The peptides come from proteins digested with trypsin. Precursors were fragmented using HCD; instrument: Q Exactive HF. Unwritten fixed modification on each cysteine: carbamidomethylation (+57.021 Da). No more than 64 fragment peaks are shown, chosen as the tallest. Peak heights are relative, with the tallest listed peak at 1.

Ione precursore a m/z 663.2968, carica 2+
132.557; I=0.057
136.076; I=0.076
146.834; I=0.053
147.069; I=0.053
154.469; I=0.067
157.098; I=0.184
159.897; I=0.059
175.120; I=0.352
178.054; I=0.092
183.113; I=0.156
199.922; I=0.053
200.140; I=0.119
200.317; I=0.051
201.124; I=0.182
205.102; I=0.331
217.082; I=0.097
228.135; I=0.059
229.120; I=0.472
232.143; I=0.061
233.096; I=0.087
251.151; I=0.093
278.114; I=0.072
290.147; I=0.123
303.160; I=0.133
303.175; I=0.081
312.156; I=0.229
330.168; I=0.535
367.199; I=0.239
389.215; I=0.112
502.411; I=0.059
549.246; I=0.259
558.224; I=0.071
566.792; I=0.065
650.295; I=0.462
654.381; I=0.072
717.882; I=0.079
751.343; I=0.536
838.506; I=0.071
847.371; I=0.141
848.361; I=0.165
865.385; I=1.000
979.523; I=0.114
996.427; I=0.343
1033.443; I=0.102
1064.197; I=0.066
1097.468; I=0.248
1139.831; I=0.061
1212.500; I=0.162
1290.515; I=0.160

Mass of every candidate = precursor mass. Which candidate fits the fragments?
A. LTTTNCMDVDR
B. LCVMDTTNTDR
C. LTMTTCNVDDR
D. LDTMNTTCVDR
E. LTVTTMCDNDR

LDTMNTTCVDR, labeled D.

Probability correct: 99%
Marked peaks: 175.120 -> y1, 290.147 -> y2, 389.215 -> y3, 549.246 -> y4, 650.295 -> y5, 751.343 -> y6, 865.385 -> y7, 996.427 -> y8, 1097.468 -> y9, 1212.500 -> y10, 229.120 -> b2, 330.168 -> b3, 847.371 -> y7-18, 848.361 -> y7-17, 312.156 -> b3-18, 558.224 -> b5-17, 201.124 -> a2, 205.102 -> int TM-28, 217.082 -> int DT, 233.096 -> int TM